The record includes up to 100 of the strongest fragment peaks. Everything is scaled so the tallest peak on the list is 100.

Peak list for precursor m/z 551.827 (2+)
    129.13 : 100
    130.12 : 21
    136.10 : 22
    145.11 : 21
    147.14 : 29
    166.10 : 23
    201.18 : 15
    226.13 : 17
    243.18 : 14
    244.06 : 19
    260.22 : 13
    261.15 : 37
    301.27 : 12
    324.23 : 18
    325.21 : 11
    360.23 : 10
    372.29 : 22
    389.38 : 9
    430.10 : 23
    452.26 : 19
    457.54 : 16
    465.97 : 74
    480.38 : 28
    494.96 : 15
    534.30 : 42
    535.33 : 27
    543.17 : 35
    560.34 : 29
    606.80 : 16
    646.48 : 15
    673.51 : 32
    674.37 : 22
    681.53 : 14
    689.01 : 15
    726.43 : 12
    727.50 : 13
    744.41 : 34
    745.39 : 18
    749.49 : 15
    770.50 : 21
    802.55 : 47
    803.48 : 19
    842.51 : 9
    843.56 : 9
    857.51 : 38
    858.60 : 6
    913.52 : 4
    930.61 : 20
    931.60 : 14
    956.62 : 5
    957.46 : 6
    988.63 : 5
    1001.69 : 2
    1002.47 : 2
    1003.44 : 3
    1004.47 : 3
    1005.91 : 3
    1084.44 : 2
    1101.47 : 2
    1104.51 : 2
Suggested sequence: TAKELSLVNK, 99%
Modifications: none; Monoisotopic mass: 1101.6394 Da; Protein: LIM domain and actin-binding protein 1 (Lima1, Q9ERG0); Organism: Mus musculus; Termini: one end was not made by the enzyme; Order not fixed by the main ion series: S6-L7
Marked peaks:
m/z 129.13: y1-H2O+
m/z 145.11: a2+
m/z 147.14: y1+
m/z 243.18: y2-H2O+
m/z 244.06: y2-NH3+
m/z 261.15: y2+
m/z 301.27: b3+
m/z 360.23: y3+
m/z 372.29: b7++
m/z 430.10: b4+
m/z 465.97: y8++
m/z 543.17: prec-H2O++
m/z 560.34: y5+
m/z 673.51: y6+
m/z 726.43: b7-NH3+
m/z 802.55: y7+
m/z 803.48: y7+ M+1
m/z 842.51: b8+
m/z 913.52: y8-NH3+
m/z 930.61: y8+
m/z 931.60: y8+ M+1
m/z 956.62: b9+
m/z 1001.69: y9+

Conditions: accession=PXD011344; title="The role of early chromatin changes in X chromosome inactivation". Species: Mus musculus. Sample details: strain: TX1072 female embryonic stem cell line or derived clone; material: embryonic stem cell nuclear extract; extract: anti-FLAG immunoprecipitation, on-bead digest. enzyme=trypsin. MS/MS on Orbitrap Fusion, fragmentation by HCD. Fragment masses are of low resolution, good to about 0.5 m/z.